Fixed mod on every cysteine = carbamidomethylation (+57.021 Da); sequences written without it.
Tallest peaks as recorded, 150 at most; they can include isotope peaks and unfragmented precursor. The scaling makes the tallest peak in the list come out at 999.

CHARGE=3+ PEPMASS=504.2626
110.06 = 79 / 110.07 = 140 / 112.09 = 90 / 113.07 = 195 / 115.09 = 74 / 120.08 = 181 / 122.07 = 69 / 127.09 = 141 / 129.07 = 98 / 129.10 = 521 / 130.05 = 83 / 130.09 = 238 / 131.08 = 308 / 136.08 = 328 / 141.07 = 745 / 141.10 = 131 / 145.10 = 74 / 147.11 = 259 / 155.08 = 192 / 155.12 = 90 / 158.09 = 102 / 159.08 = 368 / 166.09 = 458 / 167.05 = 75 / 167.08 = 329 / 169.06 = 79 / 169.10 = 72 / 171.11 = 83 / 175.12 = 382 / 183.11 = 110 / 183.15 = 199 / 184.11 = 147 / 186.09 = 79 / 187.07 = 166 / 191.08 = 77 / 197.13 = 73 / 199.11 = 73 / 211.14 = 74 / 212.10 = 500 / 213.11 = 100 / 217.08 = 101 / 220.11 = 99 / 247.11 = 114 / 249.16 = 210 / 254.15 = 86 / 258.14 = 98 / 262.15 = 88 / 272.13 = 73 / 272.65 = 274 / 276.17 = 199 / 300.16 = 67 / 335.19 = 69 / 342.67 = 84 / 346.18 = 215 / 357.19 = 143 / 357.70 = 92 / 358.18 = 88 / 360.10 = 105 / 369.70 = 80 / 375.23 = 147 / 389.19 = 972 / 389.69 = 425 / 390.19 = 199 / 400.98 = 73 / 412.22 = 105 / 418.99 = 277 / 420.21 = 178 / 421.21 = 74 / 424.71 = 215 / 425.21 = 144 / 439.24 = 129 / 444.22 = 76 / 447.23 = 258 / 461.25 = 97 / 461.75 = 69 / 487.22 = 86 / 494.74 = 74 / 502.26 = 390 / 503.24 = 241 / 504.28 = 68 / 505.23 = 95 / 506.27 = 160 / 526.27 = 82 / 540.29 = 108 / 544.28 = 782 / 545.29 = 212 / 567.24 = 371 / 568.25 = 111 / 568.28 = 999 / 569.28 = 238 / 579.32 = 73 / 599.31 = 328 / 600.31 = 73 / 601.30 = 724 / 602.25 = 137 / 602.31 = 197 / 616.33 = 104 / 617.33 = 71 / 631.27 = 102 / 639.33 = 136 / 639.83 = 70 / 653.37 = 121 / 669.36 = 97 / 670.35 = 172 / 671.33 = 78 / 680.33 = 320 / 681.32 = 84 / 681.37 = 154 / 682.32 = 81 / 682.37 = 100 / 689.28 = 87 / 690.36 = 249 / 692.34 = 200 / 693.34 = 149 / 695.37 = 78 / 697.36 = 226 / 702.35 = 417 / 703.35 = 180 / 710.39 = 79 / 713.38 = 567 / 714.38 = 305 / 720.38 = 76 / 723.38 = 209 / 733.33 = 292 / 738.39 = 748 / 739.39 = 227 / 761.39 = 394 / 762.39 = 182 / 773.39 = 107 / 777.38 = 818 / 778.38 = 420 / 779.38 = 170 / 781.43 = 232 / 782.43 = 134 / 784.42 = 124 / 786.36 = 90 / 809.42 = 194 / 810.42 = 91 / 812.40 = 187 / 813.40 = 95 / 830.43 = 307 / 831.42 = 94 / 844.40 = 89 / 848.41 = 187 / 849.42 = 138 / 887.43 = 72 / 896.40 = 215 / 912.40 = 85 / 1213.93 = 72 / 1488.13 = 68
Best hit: RGPAGELGATGPTGNR
ID confidence: 99%
Competing matches: none in contention
PTMs: none
Chemical formula: C61H103N23O22
Theoretical neutral mass: 1509.7648 Da
Matched intensity: 28%
Measured neutral mass: 1509.766 Da
Residues whose order the peaks leave open: R1-G5, G14-N15
Fragment ions: 112.09 [Imm-R-NH3] | 158.09 [y1-NH3] | 175.12 [y1] | 272.13 [y2-NH3] | 272.65 [y5^2] | 342.67 [y7-H2O^2] | 346.18 [y3] | 369.70 [b8^2] | 439.24 [b5] | 447.23 [y4] | 526.27 [y5-H2O] | 540.29 [a6] | 544.28 [y5] | 545.29 [y5 iso1] | 568.28 [b6] | 569.28 [b6 iso1] | 601.30 [y6] | 602.31 [y6 iso1] | 653.37 [a7] | 681.37 [b7] | 682.37 [b7 iso1] | 702.35 [y7] | 703.35 [y7 iso1] | 710.39 [a8] | 720.38 [b8-H2O] | 738.39 [b8] | 739.39 [b8 iso1] | 773.39 [y8] | 781.43 [a9] | 782.43 [a9 iso1] | 809.42 [b9] | 810.42 [b9 iso1] | 812.40 [y9-H2O] | 813.40 [y9-H2O iso1]

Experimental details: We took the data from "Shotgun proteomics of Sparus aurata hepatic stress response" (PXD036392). The sample originates from Sparus aurata. Recorded for this sample: material: liver; trial: overcrowding; time: 54 days. The protease used was trypsin. Measurements were performed with Q Exactive as the instrument.